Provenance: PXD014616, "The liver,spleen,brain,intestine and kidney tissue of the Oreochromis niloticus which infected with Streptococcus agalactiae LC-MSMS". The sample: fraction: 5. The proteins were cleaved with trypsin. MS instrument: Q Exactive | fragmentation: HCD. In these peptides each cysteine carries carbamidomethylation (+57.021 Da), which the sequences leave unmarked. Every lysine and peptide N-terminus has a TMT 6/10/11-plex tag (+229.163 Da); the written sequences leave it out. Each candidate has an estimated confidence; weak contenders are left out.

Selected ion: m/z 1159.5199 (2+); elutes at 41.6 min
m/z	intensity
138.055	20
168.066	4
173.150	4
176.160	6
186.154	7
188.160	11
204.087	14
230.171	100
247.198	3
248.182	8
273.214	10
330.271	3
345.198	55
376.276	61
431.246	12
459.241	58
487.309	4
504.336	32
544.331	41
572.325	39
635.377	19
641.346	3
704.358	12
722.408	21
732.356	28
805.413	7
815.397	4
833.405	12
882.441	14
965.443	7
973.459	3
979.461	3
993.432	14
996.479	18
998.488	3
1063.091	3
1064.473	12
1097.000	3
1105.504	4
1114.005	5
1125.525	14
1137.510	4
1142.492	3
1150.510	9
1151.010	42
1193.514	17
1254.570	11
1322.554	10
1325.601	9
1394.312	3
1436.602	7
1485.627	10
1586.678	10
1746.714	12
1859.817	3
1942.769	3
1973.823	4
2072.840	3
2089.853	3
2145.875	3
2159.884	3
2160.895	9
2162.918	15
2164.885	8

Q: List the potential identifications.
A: DNICTCAEENCSMQK
Confidence in the match: near certain, 99%

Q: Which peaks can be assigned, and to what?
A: 230.171 -> tag ion, 345.198 -> b1+, 376.276 -> y1+, 431.246 -> a2+, 459.241 -> b2+, 487.309 -> y2-NH3+, 504.336 -> y2+, 544.331 -> a3+, 572.325 -> b3+, 635.377 -> y3+, 704.358 -> a4+, 722.408 -> y4+, 732.356 -> b4+, 805.413 -> a5+, 815.397 -> b5-H2O+, 833.405 -> b5+, 882.441 -> y5+, 965.443 -> a6+, 979.461 -> y6-NH3+, 993.432 -> b6+, 996.479 -> y6+, 1064.473 -> b7+, 1125.525 -> y7+, 1150.510 -> parent-H2O++, 1151.010 -> parent-NH3++, 1193.514 -> b8+, 1254.570 -> y8+, 1322.554 -> b9+, 1325.601 -> y9+, 1436.602 -> b10+, 1485.627 -> y10+, 1586.678 -> y11+, 1746.714 -> y12+, 1859.817 -> y13+, 1942.769 -> b14+

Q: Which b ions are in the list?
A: b1, b2, b3, b4, b5, b6, b7, b8, b9, b10 and b14.

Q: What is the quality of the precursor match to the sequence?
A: The theoretical value, m/z 1159.5179, yields a relative error of +1.7 ppm.

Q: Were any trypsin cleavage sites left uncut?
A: None present.